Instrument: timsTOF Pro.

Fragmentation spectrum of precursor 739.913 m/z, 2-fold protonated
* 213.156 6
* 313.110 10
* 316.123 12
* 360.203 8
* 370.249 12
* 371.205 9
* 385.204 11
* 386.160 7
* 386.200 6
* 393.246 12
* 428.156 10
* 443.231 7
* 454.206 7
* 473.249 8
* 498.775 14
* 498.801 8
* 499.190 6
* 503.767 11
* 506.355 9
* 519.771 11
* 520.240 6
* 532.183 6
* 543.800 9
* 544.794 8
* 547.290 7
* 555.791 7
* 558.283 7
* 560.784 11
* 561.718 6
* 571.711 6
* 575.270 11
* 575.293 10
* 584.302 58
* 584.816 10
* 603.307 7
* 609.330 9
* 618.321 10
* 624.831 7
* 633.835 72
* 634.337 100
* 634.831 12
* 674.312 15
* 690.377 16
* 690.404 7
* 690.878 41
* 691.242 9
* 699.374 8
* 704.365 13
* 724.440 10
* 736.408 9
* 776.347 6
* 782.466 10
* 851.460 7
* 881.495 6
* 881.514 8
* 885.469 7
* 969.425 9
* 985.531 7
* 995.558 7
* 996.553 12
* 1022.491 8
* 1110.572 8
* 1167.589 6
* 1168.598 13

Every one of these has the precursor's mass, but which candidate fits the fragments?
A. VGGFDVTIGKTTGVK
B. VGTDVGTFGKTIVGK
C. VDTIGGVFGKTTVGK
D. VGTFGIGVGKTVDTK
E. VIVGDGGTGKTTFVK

E - VIVGDGGTGKTTFVK.

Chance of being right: 0.99
What each peak is:
213.156: b2+
385.204: int(IVGD)
393.246: y3+
543.800: b12++
547.290: y11-NH3++
555.791: y11++
575.293: y12-H2O++
584.302: y12++
624.831: y13-H2O++
633.835: y13++
634.337: y13++ M+1
690.377: y14++
699.374: b8+
881.514: y8+
985.531: b11+
995.558: y10+
1110.572: y11+
1167.589: y12+